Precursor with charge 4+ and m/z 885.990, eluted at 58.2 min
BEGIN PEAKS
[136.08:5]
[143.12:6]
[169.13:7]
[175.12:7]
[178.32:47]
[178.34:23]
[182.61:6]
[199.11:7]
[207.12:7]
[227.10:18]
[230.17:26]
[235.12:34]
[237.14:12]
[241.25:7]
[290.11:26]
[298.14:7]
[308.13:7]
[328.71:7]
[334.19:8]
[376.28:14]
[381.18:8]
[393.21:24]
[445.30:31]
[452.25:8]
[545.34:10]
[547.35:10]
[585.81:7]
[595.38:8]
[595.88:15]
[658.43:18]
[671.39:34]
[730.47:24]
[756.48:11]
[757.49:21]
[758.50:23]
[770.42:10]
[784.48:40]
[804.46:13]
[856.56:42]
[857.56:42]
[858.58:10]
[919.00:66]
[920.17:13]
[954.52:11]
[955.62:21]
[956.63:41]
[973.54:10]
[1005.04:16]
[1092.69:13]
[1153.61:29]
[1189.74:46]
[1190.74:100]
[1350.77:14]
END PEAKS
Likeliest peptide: SK[TMT6plex]PELPPGLSPEATAPVTPSRPEGGEPGLSK[TMT6plex], probability 0.90
Molecular formula: C151[13C]8H260N38[15N]2O50 | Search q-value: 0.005 | From protein: Partner of Y14 and mago (PYM1, Q9BRP8) | Protein positions: 55-85 | Observed mass: 3539.931 Da
Annotation:
tag ion	230.17
internal PEA	298.14
y1	376.28
b2	445.30
b4	671.39
y5	730.47
a5	756.48
y13++	770.42
b5	784.48
y16++	919.00
y17++	954.52
y8	973.54
y18++	1005.04
y21++	1153.61

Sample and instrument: The material is from Homo sapiens. Sample conditions: material: cultured cells. The protein sample was treated with trypsin for digestion. The mass spectrometer used was Orbitrap Fusion Lumos, with HCD as the fragmentation method.